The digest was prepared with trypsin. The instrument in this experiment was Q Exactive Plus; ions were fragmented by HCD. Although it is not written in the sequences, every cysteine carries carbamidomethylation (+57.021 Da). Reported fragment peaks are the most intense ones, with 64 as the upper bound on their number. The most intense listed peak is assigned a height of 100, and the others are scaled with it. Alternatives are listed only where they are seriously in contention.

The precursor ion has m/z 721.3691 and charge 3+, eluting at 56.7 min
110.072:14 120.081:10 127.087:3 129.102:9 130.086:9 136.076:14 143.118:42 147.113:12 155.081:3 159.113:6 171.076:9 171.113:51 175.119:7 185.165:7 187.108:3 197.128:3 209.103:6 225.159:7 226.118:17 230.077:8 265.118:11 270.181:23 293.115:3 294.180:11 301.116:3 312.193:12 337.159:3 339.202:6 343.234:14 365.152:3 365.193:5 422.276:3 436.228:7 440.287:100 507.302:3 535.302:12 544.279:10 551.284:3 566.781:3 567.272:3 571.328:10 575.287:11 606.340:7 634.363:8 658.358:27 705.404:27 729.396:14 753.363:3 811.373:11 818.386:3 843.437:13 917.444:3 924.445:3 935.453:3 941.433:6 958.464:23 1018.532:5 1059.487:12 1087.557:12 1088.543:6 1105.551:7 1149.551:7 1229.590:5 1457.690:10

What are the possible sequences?
VAVVQHAPSESVDNASMPPVK, 99%

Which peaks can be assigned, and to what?
  440.287 y4
  171.113 b2
  143.118 a2
  658.358 y6
  705.404 b7
  270.181 b3
  958.464 y9
  343.234 y3
  110.072 H immonium
  729.396 y7
  843.437 y8
  147.113 y1
  1087.557 b11-H2O
  294.180 int(PPV)
  1457.690 y14
  544.279 b11-H2O²⁺
  571.328 y5
  129.102 y1-H2O
  130.086 y1-NH3
  634.363 b6
  230.077 int(DN)
  436.228 int(VQHA)
  1088.543 b11-NH3
  209.103 int(HA)
  159.113 int(SV-CO)
  941.433 y9-NH3
  365.193 int(VQH)
  1018.532 b10
  337.159 int(QHA)
  422.276 y4-H2O
  187.108 int(SV)
  197.128 int(PV)
  301.116 int(DNA)

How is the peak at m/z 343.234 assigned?
The identity of the m/z 343.234 peak is y3: the last 3 residues (PVK), charge 1+.

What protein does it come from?
Collagen alpha-3(VI) chain (COL6A3, P12111), residues 2664 to 2684.

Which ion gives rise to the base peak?
The ion y4 gives the peak at m/z 440.287; it corresponds to the last 4 residues (PPVK), charge 1+.